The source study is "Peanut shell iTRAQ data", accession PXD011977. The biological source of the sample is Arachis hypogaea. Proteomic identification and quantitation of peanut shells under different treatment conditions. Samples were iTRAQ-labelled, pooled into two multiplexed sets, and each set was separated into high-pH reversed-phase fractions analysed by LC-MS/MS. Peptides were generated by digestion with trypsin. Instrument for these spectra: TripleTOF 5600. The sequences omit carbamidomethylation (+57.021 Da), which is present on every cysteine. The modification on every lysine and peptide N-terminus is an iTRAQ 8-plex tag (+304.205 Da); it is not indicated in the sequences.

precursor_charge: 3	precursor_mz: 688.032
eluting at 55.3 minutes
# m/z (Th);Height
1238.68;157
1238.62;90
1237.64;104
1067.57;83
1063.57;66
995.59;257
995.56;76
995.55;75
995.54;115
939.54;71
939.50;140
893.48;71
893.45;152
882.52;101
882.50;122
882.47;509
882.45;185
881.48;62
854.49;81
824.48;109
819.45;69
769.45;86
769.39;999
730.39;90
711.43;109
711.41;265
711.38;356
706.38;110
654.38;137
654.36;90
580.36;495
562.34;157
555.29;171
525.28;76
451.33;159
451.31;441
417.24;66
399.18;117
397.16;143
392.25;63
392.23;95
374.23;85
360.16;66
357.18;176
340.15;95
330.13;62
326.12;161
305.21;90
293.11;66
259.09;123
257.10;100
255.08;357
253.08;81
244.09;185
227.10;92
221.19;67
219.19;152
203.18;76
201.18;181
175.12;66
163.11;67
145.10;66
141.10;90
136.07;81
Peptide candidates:
1. SYVDLLQDLMEK - 99%
Modifications: only the fixed ones | Formula: C78[13C]14H152N20[15N]2O28S | Theoretical neutral mass: 2061.1278 Da | Share of listed intensity explained: 39% | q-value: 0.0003 | Precursor neutral mass: 2061.074 Da | Stretches of unproven order: Y2-V3
Ions assigned:
  136.07 Imm-Y
  305.21 intact tag
  357.18 internal LQD
  392.25 b1+
  451.31 y1+
  525.28 y6-H2O++
  562.34 y2-H2O+
  580.36 y2+
  654.38 b3+
  711.41 y3+
  769.39 b4+
  824.48 y4+
  854.49 a5+
  882.50 b5+
  939.50 y5+
  995.56 b6+
  1067.57 y6+
  1238.68 b8+